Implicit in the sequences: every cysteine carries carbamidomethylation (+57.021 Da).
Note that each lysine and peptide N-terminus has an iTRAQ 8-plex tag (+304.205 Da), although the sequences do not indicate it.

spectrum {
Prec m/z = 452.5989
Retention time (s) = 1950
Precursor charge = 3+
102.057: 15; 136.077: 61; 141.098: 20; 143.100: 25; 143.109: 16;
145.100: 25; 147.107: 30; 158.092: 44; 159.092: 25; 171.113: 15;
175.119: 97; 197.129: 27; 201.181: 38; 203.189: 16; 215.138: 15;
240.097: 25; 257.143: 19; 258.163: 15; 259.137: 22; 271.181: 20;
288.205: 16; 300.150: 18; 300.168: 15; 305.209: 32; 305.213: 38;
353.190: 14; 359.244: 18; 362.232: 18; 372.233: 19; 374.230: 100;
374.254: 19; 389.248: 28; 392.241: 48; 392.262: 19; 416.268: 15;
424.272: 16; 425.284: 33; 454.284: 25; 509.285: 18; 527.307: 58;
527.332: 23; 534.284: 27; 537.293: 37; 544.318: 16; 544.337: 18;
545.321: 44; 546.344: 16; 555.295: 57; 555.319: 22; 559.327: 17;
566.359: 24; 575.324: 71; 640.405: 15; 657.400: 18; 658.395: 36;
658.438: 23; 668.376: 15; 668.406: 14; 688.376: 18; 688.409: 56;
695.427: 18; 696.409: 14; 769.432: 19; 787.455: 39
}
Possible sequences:
* SYILGELTR | very strong, 98%
Molecular formula: C54[13C]7H102N15[15N]O18
Theoretical neutral mass: 1354.7763 Da
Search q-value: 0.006
Neutral mass: 1354.775 Da
Peak assignments: y1 (175.119), y5 (575.324), imm(Y) (136.077), a2 (527.307), y6 (688.409), b1 (392.241), y1-NH3 (158.092), whole tag (305.213), b2-H2O (537.293), y3 (389.248), y2-NH3 (259.137), b2 (555.319), y3-NH3 (372.233), a3 (640.405), y2-H2O (258.163), imm(E) (102.057), b3 (668.406)

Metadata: The specimen is from Arachis hypogaea. Conditions of this sample: run type: fraction series; material: shell; extract: high-pH reversed-phase peptide fraction; itraq channels: mixed treatment conditions. Enzyme: trypsin. Instrument = TripleTOF 5600.